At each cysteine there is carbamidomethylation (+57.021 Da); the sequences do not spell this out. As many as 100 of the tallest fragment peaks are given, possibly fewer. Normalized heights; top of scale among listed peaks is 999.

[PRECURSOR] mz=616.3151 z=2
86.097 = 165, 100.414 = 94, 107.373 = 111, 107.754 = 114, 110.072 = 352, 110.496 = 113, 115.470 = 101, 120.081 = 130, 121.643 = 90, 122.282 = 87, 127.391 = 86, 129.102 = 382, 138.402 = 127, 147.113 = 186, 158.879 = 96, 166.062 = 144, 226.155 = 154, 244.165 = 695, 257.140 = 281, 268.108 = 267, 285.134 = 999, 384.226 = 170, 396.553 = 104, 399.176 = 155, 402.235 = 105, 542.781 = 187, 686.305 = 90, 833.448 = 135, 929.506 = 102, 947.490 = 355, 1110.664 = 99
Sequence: FHNGFQVGTPK
ID confidence: 99%
Chemical formula: C57H82N16O15 | Theoretical neutral mass: 1230.6146 Da | Backbone bonds with an ion: 6 of 10 | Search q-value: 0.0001 | Source protein: Ribosomal protein L37 (ASPBRDRAFT_167843, A0A1L9V2V5) | Location: 74-84 | Organism: Aspergillus brasiliensis | Observed mass: 1230.616 Da | Residues the ladder does not order: G4-V7, G8-T9
Explained peaks: 110.072: imm. H, 120.081: imm. F, 129.102: y1-H2O, 147.113: y1, 226.155: y2-H2O, 244.165: y2, 257.140: a2, 285.134: b2, 384.226: y4-H2O, 399.176: b3, 402.235: y4, 542.781: y10^2+, 833.448: y8, 947.490: y9

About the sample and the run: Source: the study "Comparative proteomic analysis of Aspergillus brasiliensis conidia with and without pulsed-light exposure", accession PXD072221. The sample under study is from Aspergillus brasiliensis CBS 101740. Recorded for this sample: strain: CBS 101740; material: conidia; treatment: pulsed light; dose: 1.24 J/cm2. Peptides were produced with trypsin as the protease. Instrument used: Q Exactive HF.